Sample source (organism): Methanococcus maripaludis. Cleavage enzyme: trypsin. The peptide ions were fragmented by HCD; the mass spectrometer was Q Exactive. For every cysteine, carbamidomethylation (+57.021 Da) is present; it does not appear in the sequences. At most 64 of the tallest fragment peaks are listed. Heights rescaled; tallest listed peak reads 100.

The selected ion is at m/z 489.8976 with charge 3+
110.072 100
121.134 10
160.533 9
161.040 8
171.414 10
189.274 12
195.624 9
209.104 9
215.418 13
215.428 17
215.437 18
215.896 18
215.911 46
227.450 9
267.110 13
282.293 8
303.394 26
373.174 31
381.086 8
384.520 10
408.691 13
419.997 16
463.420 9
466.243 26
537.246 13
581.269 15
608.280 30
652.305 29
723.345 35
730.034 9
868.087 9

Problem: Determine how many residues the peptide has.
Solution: 14 residues long.

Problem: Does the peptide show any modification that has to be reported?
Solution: No modifications to list.

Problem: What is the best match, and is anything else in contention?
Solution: HEQAAAHAADGYAR (0.99)

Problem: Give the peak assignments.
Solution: imm H at 110.072, y7 at 723.345, b7(2+) at 373.174, b6 at 608.280, y6 at 652.305, y4 at 466.243, y5 at 581.269, b5 at 537.246, b8(2+) at 408.691, b2 at 267.110, int(AH) at 209.104

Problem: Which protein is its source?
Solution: Acetolactate synthase (HNP85_000308, A0A8T4CPD4), residues 46 to 59; it is shared, with other genes numbering 5.

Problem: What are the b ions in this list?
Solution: b2, b5, b6, b7 and b8.

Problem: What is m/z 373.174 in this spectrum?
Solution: Ion: b7(2+). m/z: 373.174. Corresponds to the first 7 residues (HEQAAAH), charge 2+.

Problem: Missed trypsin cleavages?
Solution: Missed cleavages: none.